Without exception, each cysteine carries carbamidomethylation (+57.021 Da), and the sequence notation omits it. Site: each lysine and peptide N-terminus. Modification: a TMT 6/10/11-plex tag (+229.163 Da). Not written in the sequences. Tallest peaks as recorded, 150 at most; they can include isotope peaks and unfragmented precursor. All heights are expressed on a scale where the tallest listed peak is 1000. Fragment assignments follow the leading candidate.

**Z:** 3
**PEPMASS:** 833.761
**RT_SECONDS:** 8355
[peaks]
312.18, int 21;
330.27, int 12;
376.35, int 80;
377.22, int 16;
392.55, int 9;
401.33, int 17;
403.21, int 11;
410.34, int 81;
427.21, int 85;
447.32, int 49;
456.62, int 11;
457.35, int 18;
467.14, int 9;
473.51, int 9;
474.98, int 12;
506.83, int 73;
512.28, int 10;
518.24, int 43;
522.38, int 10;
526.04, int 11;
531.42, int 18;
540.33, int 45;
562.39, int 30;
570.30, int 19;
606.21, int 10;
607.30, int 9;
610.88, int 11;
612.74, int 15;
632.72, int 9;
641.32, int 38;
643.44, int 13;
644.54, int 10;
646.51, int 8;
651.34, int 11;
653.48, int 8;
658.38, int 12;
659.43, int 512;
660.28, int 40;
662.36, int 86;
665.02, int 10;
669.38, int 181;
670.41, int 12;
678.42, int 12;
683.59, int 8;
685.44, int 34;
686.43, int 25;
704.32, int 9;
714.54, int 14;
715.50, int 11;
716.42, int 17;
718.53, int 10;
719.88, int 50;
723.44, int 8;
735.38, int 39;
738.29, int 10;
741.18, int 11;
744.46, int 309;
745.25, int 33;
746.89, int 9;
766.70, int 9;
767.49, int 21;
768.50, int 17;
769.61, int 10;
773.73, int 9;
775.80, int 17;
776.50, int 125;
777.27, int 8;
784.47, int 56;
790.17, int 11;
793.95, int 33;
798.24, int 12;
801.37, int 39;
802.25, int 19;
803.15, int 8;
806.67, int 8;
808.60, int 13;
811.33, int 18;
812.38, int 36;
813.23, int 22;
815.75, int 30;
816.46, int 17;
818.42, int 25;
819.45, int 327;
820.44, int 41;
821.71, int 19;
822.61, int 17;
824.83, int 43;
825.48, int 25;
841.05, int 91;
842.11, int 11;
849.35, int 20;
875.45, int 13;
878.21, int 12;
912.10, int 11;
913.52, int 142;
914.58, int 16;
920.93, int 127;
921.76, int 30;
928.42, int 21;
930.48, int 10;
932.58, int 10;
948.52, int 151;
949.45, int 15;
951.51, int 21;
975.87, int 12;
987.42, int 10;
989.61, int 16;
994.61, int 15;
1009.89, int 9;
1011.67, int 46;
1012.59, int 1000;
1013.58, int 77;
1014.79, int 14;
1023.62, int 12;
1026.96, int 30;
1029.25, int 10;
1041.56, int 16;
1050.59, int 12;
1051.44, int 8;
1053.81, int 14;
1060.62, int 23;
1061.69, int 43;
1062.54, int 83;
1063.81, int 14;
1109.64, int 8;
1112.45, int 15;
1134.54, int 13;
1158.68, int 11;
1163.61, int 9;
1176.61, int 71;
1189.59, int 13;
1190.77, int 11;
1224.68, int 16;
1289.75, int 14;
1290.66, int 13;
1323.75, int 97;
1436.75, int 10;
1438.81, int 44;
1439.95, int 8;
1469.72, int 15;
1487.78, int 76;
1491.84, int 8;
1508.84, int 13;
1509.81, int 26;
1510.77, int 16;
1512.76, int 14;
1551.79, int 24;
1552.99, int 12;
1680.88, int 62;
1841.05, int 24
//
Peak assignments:
376.35,y(1) +K
447.32,y(2) +A
562.39,y(3) +D
659.43,y(4) +P
819.45,y(5) +C
410.34,y(5)++
948.52,y(6) +E
1061.69,y(7) +L
1176.61,y(8) +D
1487.78,y(11) +PDV
744.46,y(11)++
793.95,y(12)++ +V
685.44,b(5)
784.47,b(6) +V
913.52,b(7) +E
1012.59,b(8) +V
1323.75,b(11) +PDV
662.36,b(11)++
1438.81,b(12) +D
719.88,b(12)++
1551.79,b(13) +L
776.50,b(13)++
1680.88,b(14) +E
841.05,b(14)++
1841.05,b(15) +C
920.93,b(15)++
1026.96,b(17)++ +PD
1062.54,b(18)++ +A
641.32,y(4)-H2O
801.37,y(5)-H2O
735.38,y(11)-H2O++
377.22,y(1) isotope
660.28,y(4) isotope
802.25,y(5)-H2O isotope
820.44,y(5) isotope
914.58,b(7) isotope
949.45,y(6) isotope
1013.58,b(8) isotope
1439.95,b(12) isotope
1552.99,b(13) isotope
Putative peptide: GPSVDVEVPDVDLECPDAK
ID confidence: 99%
Modified residues: only the fixed ones
Elemental formula: C102[13C]8H177N23[15N]2O38S
Explained intensity: 68%
Protein match: AHNAK nucleoprotein (Ahnak, E9Q616)
Species: Mus musculus

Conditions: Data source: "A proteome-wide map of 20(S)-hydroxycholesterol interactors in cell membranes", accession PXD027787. Species of origin: Mus musculus. Biotinylated probe pulldowns from NIH3T3 cell lysates; on-bead reduction, alkylation and trypsin digestion; C18 stage-tip desalting; TMT6/TMT10 labelling or label-free; Orbitrap Eclipse with real-time search and Q Exactive HF. Experimental condition: strain: NIH3T3; material: cell lysate; extract: biotinylated 20(S)-hydroxycholesterol probe pulldown; method: TMT6plex labelling, real-time search. Peptides were produced with trypsin as the protease. Fragment ions were generated by CID. MS2 resolution: low (0.5 m/z tolerance).